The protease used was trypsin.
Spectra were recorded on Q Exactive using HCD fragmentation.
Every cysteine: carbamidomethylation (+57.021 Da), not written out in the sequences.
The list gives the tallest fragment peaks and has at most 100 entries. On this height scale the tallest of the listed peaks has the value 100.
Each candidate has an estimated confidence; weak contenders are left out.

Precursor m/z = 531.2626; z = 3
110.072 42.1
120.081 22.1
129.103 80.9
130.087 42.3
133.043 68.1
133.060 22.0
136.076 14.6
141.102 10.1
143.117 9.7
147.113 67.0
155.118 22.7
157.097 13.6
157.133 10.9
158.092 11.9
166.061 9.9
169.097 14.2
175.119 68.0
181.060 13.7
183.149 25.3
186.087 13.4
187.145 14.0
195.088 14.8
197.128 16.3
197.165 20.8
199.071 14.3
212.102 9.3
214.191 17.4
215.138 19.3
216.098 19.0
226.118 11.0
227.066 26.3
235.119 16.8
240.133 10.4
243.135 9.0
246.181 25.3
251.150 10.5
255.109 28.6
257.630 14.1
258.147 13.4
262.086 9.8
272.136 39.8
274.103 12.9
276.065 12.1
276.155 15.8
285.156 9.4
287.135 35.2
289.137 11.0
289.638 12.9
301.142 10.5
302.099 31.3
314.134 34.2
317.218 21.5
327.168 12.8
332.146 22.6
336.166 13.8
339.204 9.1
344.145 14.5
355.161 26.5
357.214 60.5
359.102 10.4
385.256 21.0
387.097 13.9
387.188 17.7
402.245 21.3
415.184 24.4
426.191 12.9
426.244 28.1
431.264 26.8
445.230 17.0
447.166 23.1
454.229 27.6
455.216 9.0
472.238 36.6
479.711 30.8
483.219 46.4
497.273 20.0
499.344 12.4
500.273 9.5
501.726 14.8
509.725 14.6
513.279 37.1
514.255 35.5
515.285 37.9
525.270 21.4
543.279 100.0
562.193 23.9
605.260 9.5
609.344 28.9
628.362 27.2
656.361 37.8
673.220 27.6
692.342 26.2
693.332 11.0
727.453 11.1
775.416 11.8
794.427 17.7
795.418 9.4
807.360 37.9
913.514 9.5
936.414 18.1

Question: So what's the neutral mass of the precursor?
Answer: 1590.766 Da, from (m/z − 1.00728) × 3.

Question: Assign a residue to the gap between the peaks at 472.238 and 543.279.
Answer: The spacing comes out at 71.041. That corresponds to alanine (A), residue mass 71.037.

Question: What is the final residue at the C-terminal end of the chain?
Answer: Lysine, K.

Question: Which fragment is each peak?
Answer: 147.113 y1, 246.181 y2, 317.218 y3, 431.264 y4, 692.342 y6, 807.360 y7, 936.414 y8, 357.214 b3, 472.238 b4, 543.279 b5, 656.361 b6, 129.103 y1-H2O, 130.087 y1-NH3, 515.285 y5-NH3, 258.147 y5-NH3^2, 339.204 b3-H2O, 454.229 b4-H2O, 455.216 b4-NH3, 525.270 b5-H2O, 214.191 a2, 628.362 a6, 285.156 int NAV, 287.135 int TNA, 302.099 int DDA, 344.145 int LDD, 415.184 int LDDA, 447.166 int CTNA, 133.043 C(cam) immonium

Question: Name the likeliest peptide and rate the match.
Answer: KLDDAIEDCTNAVK
Conf.: 99%

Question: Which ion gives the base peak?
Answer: You are looking at b5 at m/z 543.279, which corresponds to the first 5 residues (KLDDA), charge 1+.